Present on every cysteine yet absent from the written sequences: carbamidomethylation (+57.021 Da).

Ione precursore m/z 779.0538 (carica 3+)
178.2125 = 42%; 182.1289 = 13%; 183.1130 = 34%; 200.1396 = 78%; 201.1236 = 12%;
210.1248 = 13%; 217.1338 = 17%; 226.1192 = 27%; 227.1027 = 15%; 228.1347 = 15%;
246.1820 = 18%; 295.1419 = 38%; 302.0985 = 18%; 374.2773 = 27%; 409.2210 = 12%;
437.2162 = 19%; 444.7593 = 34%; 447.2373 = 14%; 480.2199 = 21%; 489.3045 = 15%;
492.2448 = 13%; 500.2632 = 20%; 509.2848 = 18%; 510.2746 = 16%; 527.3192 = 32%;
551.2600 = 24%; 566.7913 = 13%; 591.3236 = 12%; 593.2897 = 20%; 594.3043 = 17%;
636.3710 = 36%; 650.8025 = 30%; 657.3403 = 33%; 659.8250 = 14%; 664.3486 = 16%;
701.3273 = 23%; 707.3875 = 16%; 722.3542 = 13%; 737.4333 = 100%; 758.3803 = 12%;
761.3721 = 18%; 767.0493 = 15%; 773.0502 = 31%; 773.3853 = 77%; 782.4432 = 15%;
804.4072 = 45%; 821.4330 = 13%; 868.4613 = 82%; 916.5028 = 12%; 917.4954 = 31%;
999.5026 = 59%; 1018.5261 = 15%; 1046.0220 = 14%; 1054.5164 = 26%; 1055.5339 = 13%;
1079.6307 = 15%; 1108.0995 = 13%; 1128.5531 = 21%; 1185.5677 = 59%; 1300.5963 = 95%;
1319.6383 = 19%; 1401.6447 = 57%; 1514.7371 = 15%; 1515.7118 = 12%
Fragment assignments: y2 +VK (246.1820) | y3 +K (374.2773) | y4 +D (489.3045) | y5 +F (636.3710) | y7 +MT (868.4613) | y8 +M (999.5026) | y9 +E (1128.5531) | y10 +G (1185.5677) | y10^2 (593.2897) | y11 +N[+0.9840] (1300.5963) | y11^2 (650.8025) | y12 +T (1401.6447) | y12^2 (701.3273) | y13 +L (1514.7371) | y18^2 (1054.5164) | b2 +QV (228.1347) | b7 (821.4330) | b2-H2O (210.1248) | b5-H2O (509.2848) | b6-NH3 (657.3403) | b7-NH3 (804.4072) | b8-H2O (916.5028) | b8-NH3 (917.4954) | b10-H2O^2 (566.7913) | b12-NH3 (1319.6383) | b12-H2O^2 (659.8250) | a2 (200.1396) | parent-H2O^3 (773.0502) | parent-NH3^3 (773.3853) | int N[+0.9840]GE (302.0985) | int GNKF (447.2373) | int TFDK (492.2448)
Match: QVGNKFFLTN[+0.9840]GEMMTFDKVK
Assignment confidence: 99%
Chemical formula: C105H163N25O31S2; Monoisotopic mass: 2334.1388 Da; Share of listed intensity explained: 60%; Bond coverage: 12 of 19; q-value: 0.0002; Stretches of unproven order: Q1-V2, G3-F7, M14-T15, V19-K20

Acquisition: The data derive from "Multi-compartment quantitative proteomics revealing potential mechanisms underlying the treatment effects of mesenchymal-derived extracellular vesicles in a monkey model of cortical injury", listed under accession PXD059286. The sample comes from Macaca mulatta. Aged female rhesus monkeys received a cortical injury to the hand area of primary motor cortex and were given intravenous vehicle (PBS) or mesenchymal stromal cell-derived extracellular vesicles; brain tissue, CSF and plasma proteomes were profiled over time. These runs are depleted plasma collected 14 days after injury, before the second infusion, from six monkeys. Conditions of this sample: material: depleted plasma; health: cortical injury of primary motor cortex; time: 14 days after injury (before second infusion). Digestion: trypsin. Acquisition: HCD on Orbitrap Fusion Lumos.